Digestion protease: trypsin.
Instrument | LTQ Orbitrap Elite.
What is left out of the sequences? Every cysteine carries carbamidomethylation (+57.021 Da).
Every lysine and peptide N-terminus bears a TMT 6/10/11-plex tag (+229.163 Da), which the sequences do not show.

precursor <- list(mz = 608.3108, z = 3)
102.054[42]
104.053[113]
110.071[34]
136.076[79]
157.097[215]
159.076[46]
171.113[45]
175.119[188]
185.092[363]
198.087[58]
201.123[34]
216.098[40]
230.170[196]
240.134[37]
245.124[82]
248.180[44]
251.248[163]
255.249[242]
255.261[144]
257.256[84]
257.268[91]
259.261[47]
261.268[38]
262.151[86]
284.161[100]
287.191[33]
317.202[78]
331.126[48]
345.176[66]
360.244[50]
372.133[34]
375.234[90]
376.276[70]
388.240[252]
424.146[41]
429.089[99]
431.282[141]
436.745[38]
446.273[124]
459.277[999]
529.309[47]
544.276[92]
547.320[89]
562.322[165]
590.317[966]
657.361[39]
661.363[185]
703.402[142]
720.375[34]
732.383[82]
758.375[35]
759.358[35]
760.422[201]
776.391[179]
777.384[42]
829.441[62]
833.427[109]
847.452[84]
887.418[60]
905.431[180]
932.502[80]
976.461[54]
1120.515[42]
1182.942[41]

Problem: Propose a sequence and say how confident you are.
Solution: SAAMLGSAEDNTALSR (almost certain)

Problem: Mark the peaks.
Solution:
- 102.054: immonium E
- 104.053: immonium M
- 159.076: int. SA
- 171.113: int. LG
- 175.119: y_1
- 198.087: int. NT-H2O
- 201.123: int. LS
- 216.098: int. NT
- 230.170: whole tag
- 245.124: y_2-NH3
- 262.151: y_2
- 317.202: b_1
- 331.126: int. DNT
- 360.244: a_2
- 375.234: y_3
- 388.240: b_2
- 431.282: a_3
- 446.273: y_4
- 459.277: b_3
- 529.309: y_5-H2O
- 547.320: y_5
- 562.322: a_4
- 590.317: b_4
- 661.363: y_6
- 703.402: b_5
- 758.375: y_7-H2O
- 759.358: y_7-NH3
- 760.422: b_6
- 776.391: y_7
- 829.441: b_7-H2O
- 847.452: b_7
- 887.418: y_8-H2O
- 905.431: y_8
- 976.461: y_9
- 1120.515: y_11